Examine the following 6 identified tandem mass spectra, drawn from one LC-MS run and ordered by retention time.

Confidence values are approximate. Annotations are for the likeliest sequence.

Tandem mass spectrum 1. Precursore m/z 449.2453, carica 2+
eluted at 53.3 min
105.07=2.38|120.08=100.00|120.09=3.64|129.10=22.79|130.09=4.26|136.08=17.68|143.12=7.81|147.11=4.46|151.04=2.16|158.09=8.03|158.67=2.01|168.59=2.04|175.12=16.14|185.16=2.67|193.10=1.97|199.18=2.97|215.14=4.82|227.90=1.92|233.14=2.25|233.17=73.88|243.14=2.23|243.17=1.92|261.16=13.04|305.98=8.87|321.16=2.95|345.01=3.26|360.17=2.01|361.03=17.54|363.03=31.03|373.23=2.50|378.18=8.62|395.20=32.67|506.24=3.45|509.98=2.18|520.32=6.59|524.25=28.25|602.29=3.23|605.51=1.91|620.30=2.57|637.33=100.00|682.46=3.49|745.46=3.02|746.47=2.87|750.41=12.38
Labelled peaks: y_1 +R = 175.12 | y_3 +GY = 395.20 | y_4 +E = 524.25 | y_5 +I = 637.33 | y_6 +I = 750.41 | b_2 +FI = 261.16 | y_1-NH3 = 158.09 | y_2-NH3 = 321.16 | y_3-NH3 = 378.18 | y_4-H2O = 506.24 | y_5-NH3 = 620.30 | a_2 = 233.17 | Imm-F = 120.08 | Imm-Y = 136.08
Peptide: FIIEGYR [high]

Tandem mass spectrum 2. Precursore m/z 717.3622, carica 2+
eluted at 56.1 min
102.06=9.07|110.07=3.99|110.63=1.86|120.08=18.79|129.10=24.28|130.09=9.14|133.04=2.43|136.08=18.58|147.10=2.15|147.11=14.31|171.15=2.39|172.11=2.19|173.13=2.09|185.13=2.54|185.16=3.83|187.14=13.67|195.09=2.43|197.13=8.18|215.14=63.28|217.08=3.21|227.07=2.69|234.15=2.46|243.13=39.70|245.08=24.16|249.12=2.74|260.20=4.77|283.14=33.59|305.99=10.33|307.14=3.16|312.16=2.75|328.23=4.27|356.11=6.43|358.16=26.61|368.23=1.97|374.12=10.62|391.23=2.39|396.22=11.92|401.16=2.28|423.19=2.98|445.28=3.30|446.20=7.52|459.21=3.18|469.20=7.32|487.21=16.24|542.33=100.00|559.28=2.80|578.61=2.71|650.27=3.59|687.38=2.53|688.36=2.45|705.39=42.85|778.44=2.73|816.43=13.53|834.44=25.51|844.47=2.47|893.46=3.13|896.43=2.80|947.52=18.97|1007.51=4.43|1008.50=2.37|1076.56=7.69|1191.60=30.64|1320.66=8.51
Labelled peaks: y_1 +K = 147.11 | y_2 +I = 260.20 | y_4 +GQ = 445.28 | y_5 +P = 542.33 | y_6 +Y = 705.39 | y_7 +E = 834.44 | y_8 +L = 947.52 | y_9 +E = 1076.56 | y_10 +D = 1191.60 | y_11 +E = 1320.66 | b_2 +IE = 243.13 | b_3 +D = 358.16 | b_4 +E = 487.21 | y_1-H2O = 129.10 | y_1-NH3 = 130.09 | y_6-NH3 = 688.36 | y_7-H2O = 816.43 | b_4-H2O = 469.20 | a_2 = 215.14 | a_4 = 459.21 | internal-ED-CO = 217.08 | internal-ED-H2O = 227.07 | internal-ED = 245.08 | internal-PGQ = 283.14 | internal-EDE-H2O = 356.11 | internal-EDE = 374.12 | internal-PGQI = 396.22 | internal-YPGQ = 446.20 | Imm-E = 102.06 | Imm-Y = 136.08
Peptide: IEDELEYPGQIK [very high]

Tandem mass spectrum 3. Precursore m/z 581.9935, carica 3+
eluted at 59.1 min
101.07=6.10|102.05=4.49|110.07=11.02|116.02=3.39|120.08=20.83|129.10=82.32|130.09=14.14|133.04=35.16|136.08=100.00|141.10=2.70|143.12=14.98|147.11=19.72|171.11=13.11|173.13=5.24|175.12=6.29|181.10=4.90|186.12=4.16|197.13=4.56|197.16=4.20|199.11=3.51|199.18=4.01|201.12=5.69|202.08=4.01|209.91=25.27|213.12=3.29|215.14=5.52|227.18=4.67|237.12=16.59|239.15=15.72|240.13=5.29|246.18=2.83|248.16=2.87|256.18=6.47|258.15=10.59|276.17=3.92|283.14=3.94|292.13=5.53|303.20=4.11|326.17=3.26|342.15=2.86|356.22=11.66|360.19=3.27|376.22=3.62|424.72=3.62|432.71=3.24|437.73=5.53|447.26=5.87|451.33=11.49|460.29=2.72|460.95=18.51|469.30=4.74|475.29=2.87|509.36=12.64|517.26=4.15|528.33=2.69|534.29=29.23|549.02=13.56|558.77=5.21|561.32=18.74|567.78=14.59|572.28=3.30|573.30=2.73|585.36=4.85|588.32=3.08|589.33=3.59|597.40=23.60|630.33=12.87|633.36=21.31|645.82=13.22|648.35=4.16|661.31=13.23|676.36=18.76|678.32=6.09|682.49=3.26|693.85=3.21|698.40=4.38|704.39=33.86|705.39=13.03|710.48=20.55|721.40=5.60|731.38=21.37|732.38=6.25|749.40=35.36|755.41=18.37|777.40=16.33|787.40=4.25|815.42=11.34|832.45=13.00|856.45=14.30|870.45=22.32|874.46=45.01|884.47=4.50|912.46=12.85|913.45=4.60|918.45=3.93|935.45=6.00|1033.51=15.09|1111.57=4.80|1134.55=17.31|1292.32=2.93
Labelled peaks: y_1 +K = 147.11 | y_2 +T = 248.16 | y_3 +Q = 376.22 | y_4 +V = 475.29 | y_5 +N = 589.33 | y_6 +S = 676.36 | y_7 +T = 777.40 | y_8 +P = 874.46 | y_8^2 = 437.73 | b_5 = 597.40 | b_6 +L = 710.48 | y_1-H2O = 129.10 | y_1-NH3 = 130.09 | y_8-H2O = 856.45 | b_4-NH3 = 451.33 | a_6 = 682.49 | Imm-Q = 101.07 | Imm-E = 102.05 | Imm-C(cam) = 133.04
Peptide: KILLELC(+57.02)PTSNVQTK [very high]

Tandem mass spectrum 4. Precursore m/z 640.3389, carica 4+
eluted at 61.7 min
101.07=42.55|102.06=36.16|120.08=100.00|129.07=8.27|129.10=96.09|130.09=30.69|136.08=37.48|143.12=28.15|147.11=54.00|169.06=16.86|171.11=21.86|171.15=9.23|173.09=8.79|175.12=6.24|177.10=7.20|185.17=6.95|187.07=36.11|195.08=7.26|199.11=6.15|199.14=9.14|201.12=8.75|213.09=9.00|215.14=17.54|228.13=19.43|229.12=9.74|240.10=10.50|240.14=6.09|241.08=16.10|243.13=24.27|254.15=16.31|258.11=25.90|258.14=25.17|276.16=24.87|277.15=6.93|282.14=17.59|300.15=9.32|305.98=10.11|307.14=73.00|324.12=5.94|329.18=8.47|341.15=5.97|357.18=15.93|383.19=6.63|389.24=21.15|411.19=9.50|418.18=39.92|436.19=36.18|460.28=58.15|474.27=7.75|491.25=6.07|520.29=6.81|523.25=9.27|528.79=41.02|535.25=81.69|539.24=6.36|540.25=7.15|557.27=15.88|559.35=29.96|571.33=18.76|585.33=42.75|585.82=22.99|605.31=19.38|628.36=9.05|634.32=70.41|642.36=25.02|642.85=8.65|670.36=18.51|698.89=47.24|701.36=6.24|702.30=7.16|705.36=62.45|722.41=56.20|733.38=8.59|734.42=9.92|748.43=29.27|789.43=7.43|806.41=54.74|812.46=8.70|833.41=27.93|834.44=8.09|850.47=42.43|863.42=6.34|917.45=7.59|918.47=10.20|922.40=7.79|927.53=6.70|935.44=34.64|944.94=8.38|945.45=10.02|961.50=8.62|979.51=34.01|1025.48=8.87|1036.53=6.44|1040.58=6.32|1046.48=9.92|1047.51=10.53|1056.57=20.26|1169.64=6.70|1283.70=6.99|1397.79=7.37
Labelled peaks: y_1 +K = 147.11 | y_2 +C(+57.02) = 307.14 | y_3 +E = 436.19 | y_4 +V = 535.25 | y_5 +V = 634.32 | y_6 +A = 705.36 | y_7 +T = 806.41 | y_8 +E = 935.44 | b_11 = 1056.57 | b_11^2 = 528.79 | b_12 +I = 1169.64 | b_12^2 = 585.33 | b_15^2 +IGG = 698.89 | b_16^2 +V = 748.43 | b_17^2 +Q = 812.46 | y_1-H2O = 129.10 | y_1-NH3 = 130.09 | y_3-H2O = 418.18 | y_8-H2O = 917.45 | y_9-NH3 = 1046.48 | y_9-H2O^2 = 523.25 | b_2-NH3 = 199.11 | internal-VAG = 228.13 | internal-VQE = 357.18 | Imm-Q = 101.07 | Imm-E = 102.06
Peptide: KSVGDKVVAGDIIGGVQETAVVEC(+57.02)K [high]

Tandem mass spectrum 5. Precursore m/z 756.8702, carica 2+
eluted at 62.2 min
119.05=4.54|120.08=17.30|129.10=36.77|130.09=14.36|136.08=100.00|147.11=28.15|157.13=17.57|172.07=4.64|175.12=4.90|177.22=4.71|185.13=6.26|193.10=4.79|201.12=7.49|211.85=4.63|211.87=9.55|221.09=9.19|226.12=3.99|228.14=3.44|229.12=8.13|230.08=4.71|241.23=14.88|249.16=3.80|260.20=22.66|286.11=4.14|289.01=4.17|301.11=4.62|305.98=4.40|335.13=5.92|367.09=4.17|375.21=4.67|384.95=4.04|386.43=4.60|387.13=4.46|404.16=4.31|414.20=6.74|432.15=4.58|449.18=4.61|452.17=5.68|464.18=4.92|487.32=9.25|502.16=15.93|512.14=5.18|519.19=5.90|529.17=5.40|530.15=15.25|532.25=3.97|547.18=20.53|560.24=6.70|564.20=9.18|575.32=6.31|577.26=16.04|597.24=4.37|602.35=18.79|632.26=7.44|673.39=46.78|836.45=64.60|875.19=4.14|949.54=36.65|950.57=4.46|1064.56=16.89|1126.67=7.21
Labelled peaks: y_1 +K = 147.11 | y_2 +L = 260.20 | y_4 +NI = 487.32 | y_5 +D = 602.35 | y_6 +A = 673.39 | y_7 +Y = 836.45 | y_8 +L = 949.54 | y_9 +D = 1064.56 | b_2 +YG = 221.09 | b_3 +N = 335.13 | b_4 +N = 449.18 | b_5 +D = 564.20 | y_1-H2O = 129.10 | y_1-NH3 = 130.09 | b_4-NH3 = 432.15 | b_5-NH3 = 547.18 | a_2 = 193.10 | internal-GN = 172.07 | internal-DL-CO = 201.12 | internal-NI = 228.14 | internal-DL = 229.12 | internal-ND = 230.08 | internal-GNN = 286.11 | internal-ADN = 301.11 | internal-YADN = 464.18 | Imm-Y = 136.08
Peptide: YGNNDLYADNILK [very high]

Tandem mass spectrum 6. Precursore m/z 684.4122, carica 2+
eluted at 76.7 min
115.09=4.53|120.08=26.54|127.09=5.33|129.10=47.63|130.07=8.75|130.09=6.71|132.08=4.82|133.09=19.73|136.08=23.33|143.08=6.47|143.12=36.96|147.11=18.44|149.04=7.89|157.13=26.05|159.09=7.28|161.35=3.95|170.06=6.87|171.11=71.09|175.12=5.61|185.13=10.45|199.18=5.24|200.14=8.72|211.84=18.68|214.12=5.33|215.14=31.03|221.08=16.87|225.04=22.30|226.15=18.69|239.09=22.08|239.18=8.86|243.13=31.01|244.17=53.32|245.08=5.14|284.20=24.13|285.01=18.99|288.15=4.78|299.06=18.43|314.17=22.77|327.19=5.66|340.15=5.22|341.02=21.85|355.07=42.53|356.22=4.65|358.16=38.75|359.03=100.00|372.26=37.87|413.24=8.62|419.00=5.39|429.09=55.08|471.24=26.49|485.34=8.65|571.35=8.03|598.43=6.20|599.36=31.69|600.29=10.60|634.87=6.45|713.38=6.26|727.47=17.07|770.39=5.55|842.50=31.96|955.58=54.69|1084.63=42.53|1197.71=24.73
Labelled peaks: y_1 +K = 147.11 | y_2 +P = 244.17 | y_3 +K = 372.26 | y_4 +I = 485.34 | y_5 +L = 598.43 | y_6 +E = 727.47 | y_7 +D = 842.50 | y_8 +L = 955.58 | y_9 +E = 1084.63 | y_10 +L = 1197.71 | y_10^2 = 599.36 | y_11^2 +A = 634.87 | b_2 +VA = 171.11 | b_3 +L = 284.20 | b_4 +E = 413.24 | b_7 +LDE = 770.39 | y_1-H2O = 129.10 | y_1-NH3 = 130.09 | y_2-H2O = 226.15 | a_2 = 143.12 | internal-ALE = 314.17 | internal-ELD-H2O = 340.15 | internal-LEL = 356.22 | internal-ELD = 358.16 | internal-LELD = 471.24
Peptide: VALELDELIKPK [very high]

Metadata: Origin (species): Clostridioides difficile 630. The sample: strain: 630; material: spores; extract: total spore proteins, urea 8 M. The peptides result from digestion with trypsin. Tandem mass spectra were obtained on Q Exactive HF by means of HCD fragmentation.